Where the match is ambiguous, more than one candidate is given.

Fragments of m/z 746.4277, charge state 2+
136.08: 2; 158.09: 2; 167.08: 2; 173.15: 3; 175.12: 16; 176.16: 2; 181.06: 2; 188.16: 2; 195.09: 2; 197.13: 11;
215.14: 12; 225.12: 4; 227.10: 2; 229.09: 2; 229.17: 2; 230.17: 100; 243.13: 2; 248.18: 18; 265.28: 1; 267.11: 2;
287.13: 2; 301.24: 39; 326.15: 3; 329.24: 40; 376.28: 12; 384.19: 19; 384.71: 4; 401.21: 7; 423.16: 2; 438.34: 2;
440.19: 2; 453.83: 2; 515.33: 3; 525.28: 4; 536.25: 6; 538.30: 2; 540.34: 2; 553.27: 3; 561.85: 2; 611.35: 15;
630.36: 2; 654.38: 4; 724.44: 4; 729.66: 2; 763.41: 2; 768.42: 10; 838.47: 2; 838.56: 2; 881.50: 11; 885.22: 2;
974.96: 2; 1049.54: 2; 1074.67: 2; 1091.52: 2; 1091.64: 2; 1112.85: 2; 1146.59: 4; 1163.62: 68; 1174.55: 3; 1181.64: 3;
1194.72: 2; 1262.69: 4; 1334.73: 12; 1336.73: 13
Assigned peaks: 158.09 is y1-NH3+, 175.12 is y1+, 227.10 is int. PE, 229.09 is int. NN, 230.17 is intact tag, 287.13 is y2-NH3+, 301.24 is a1+, 326.15 is int. PNN, 329.24 is b1+, 384.19 is y3-NH3+, 401.21 is y3+, 440.19 is int. PNNN, 525.28 is y9-NH3++, 540.34 is b3+, 553.27 is int. PNNNL, 611.35 is y5+, 654.38 is b4+, 724.44 is y6+, 768.42 is b5+, 838.47 is y7+, 881.50 is b6+, 1049.54 is y9-NH3+, 1091.64 is b8+, 1146.59 is y10-NH3+, 1163.62 is y10+
Assignment: [TMT6plex]-VPNNNLPIPER
Estimated probability: 99%
Modified residues: a TMT 6/10/11-plex tag on the N-terminus; Precursor mass error: +0.0 ppm; Matched intensity: 70%; Bonds covered: 7 of 10; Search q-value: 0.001; Protein match: Adipocyte enhancer-binding protein 1 (AEBP1, Q8IUX7); Organism: Homo sapiens; Stretches of unproven order: P2-N3, P7-I8, P9-E10

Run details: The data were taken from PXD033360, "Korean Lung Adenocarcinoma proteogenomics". Sample species: Homo sapiens. The sample: material: lung tissue; clinical group: never-smoker lung adenocarcinoma without EGFR or ALK alteration; extract: tryptic peptides, high-pH reversed-phase fraction, global proteome; fraction: 15. The protease here was trypsin. The mass spectrometer used was Q Exactive, with HCD as the fragmentation method.